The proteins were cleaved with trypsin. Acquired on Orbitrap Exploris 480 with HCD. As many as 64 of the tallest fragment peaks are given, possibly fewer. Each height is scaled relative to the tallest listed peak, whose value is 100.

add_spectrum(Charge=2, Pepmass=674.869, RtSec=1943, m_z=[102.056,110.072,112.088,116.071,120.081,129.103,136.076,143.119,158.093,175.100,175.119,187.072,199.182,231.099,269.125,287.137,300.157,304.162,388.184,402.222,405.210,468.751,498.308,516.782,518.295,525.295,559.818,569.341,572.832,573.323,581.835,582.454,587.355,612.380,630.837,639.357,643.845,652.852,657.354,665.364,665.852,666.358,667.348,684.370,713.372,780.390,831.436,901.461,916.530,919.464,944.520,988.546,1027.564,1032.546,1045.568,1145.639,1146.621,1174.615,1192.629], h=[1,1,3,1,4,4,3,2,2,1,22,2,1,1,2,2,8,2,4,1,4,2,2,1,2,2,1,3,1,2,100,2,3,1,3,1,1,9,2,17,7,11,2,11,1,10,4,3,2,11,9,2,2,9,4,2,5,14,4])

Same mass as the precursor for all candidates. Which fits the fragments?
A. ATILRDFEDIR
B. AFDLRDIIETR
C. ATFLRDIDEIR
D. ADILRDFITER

D: ADILRDFITER. Matched b and y ions: 3 for A, 7 for B, 3 for C and 17 for D.

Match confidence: 99%
Labelled peaks: 102.056: imm(E), 112.088: imm(R-NH3), 120.081: imm(F), 158.093: y_1-NH3, 175.119: y_1, 187.072: b_2, 231.099: int(TE), 287.137: y_2-NH3, 300.157: b_3, 304.162: y_2, 388.184: y_3-NH3, 405.210: y_3, 468.751: y_7^2, 498.308: int(DILR), 516.782: y_8-NH3^2, 518.295: y_4, 525.295: y_8^2, 569.341: b_5, 572.832: y_9-H2O^2, 573.323: y_9-NH3^2, 581.835: y_9^2, 630.837: y_10-NH3^2, 665.364: y_5, 666.358: precursor-NH3^2, 667.348: b_6-NH3, 684.370: b_6, 780.390: y_6, 831.436: b_7, 916.530: a_8, 919.464: y_7-NH3, 944.520: b_8, 1027.564: b_9-H2O, 1032.546: y_8-NH3, 1045.568: b_9, 1145.639: y_9-NH3, 1146.621: a_10, 1174.615: b_10